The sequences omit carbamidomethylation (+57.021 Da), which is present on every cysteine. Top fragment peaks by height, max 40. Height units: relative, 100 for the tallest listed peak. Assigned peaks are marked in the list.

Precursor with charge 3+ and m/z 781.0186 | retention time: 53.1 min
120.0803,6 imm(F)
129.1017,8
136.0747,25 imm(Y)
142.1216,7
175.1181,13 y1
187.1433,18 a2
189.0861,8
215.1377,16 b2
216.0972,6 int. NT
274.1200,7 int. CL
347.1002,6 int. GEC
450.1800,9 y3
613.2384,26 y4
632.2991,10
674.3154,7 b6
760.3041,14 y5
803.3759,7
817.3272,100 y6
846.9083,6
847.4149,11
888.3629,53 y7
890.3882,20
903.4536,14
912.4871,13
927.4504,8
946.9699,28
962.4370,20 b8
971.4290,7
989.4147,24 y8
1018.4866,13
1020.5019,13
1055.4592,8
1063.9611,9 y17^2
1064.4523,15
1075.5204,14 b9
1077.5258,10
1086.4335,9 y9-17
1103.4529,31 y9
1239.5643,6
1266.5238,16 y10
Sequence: LTGECLKCIYNTAGFYCDR (almost certain)
Mods: only the fixed ones | Formula: C100H153N27O32S3 | Monoisotopic mass: 2340.0337 Da | Explained intensity: 67% | Cleavages seen: 12 of 18 | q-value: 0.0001 | Source protein: Laminin subunit gamma-1 (LAMC1, P11047) | Location: 845-863 | Order taken from the database: L1-T2, G3-L6, K7-C8, C17-D18

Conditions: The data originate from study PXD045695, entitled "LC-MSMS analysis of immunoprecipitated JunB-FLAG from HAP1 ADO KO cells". This one is from Homo sapiens. Recorded for this sample: strain: HAP1; material: cells; genotype: ADO knockout, transfected with JUNB-FLAG plasmid; health: chronic myelogenous leukemia derived cell line; treatment: non-targeting control siRNA; dose: 25 nM siRNA; medium: IMDM; extract: JUNB-FLAG immunoprecipitation (Flag-Trap), Arg-C digest. Spectra were recorded on Orbitrap Eclipse using HCD fragmentation.